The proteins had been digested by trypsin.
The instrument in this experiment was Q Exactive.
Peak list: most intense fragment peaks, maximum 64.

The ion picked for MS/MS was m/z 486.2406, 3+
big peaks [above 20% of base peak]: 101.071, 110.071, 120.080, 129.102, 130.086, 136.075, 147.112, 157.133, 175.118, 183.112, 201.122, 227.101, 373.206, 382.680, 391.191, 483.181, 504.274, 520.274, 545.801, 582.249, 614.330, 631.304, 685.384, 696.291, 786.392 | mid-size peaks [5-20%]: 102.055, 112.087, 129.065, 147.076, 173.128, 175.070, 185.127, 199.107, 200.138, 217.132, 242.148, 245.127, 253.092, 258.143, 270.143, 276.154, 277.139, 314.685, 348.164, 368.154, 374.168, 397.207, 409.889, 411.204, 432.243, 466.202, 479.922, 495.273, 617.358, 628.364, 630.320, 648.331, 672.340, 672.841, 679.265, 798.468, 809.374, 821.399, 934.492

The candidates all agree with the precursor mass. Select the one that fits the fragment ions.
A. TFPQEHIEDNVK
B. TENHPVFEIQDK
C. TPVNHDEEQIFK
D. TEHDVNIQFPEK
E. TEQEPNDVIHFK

D (TEHDVNIQFPEK). Count the b and y ions that match: 1 for A, 1 for B, 3 for C, 10 for D and 1 for E.

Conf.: confident
Matched peaks: 373.206 y(3)+ | 696.291 b(6)+ | 520.274 y(4)+ | 110.071 imm. H | 120.080 imm. F | 147.112 y(1)+ | 483.181 b(4)+ | 582.249 b(5)+ | 129.102 y(1)-H2O+ | 631.304 y(5)-NH3+ | 130.086 y(1)-NH3+ | 101.071 imm. Q | 102.055 imm. E | 258.143 y(2)-H2O+ | 648.331 y(5)+ | 276.154 y(2)+ | 466.202 internal HDVN | 809.374 b(7)+ | 368.154 b(3)+ | 374.168 internal FPE | 630.320 y(5)-H2O+ | 679.265 b(6)-NH3+
Further peaks fit a co-eluting peptide: EVHRPGYLLSER (3+), giving 175.118 y(1)+ | 391.191 y(3)+ | 504.274 y(4)+ | 617.358 y(5)+ | 934.492 y(8)+